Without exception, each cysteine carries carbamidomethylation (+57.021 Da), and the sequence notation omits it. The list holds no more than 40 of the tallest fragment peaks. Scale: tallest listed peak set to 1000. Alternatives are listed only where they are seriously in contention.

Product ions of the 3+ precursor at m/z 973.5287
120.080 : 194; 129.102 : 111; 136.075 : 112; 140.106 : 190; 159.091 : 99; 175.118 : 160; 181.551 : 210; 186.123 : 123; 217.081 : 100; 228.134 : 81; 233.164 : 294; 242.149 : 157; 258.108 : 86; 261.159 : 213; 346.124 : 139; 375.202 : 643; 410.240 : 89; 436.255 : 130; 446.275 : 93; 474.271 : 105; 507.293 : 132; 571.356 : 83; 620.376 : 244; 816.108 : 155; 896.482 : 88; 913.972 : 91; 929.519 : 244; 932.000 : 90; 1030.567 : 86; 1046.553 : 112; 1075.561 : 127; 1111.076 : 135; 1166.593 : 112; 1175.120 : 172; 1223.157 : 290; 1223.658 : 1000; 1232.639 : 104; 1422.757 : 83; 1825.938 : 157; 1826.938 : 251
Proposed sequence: unidentified

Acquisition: Organisms in this study: Escherichia coli and Homo sapiens. Live, formaldehyde-fixed or fixed+permeabilized A549 cells labeled with 1 mM NHS ester for 30 min, Tris-quenched, formaldehyde reversed by boiling, SP3 cleanup, trypsin digest, C18 ZipTip; nanoLC C18 50 cm, Orbitrap Eclipse DDA stepped HCD. Experimental condition: strain: A549; material: cells; treatment: no fixation; dose: 1 mM labeling reagent; time: 30 min labeling; medium: Ham's F-12K with 10% FBS. The peptides result from digestion with trypsin. Acquisition: HCD on Orbitrap Eclipse.